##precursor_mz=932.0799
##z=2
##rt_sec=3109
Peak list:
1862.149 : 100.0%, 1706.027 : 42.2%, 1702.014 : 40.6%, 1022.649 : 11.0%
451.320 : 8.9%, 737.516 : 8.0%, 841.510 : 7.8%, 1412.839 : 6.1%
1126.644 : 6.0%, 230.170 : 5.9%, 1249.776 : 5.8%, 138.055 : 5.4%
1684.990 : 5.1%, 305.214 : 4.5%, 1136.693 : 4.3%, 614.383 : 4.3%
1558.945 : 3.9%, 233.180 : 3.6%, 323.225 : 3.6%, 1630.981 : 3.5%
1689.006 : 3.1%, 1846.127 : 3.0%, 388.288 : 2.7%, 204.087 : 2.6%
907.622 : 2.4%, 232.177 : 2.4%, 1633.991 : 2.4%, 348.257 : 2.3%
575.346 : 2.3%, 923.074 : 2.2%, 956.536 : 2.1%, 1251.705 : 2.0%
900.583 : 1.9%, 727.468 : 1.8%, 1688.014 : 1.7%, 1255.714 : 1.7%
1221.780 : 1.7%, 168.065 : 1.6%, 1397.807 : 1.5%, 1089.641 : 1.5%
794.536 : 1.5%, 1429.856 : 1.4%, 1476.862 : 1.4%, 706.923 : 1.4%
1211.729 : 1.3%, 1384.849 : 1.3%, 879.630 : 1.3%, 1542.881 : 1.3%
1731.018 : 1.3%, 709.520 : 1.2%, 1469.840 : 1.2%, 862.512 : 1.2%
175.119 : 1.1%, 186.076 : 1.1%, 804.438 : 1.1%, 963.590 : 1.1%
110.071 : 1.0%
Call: [+304.2071]-K[+304.2071]GLDNLYK[+304.2071], 0.99
Modified residues: a TMTpro tag on the N-terminus, a TMTpro tag on K1 and a TMTpro tag on K8
Elemental formula: C67[13C]21H146N14[15N]6O22
Calculated mass: 1862.1447 Da
Mass error: +0.3 ppm
Share of listed intensity explained: 24%
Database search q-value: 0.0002
Source protein: Exocyst complex component 1 (Exoc1, A0A8I5ZLJ5)
Residues: 848-855
Organism: Rattus norvegicus
Measured neutral mass: 1862.145 Da
Order not fixed by the main ion series: none
Labelled peaks: 1022.649 = b4, 451.320 = y1, 737.516 = b1, 841.510 = y4, 1412.839 = b7, 1126.644 = y7, 1249.776 = b6, 305.214 = whole tag, 1136.693 = b5, 614.383 = y2, 907.622 = b3, 923.074 = precursor-H2O^2+, 956.536 = y5, 727.468 = y3, 1221.780 = a6, 794.536 = b2, 706.923 = b7^2+, 1384.849 = a7, 879.630 = a3, 709.520 = a1

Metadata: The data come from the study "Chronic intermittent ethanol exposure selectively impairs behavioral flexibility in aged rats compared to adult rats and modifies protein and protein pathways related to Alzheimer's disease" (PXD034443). Sample: Rattus norvegicus. Experimental condition: material: hippocampus; time: aged (70 weeks old at start); tmt mix: ethanol gavage and water gavage rats; fraction: 16. The digest was prepared with trypsin. Note that the instrument was Q Exactive HF.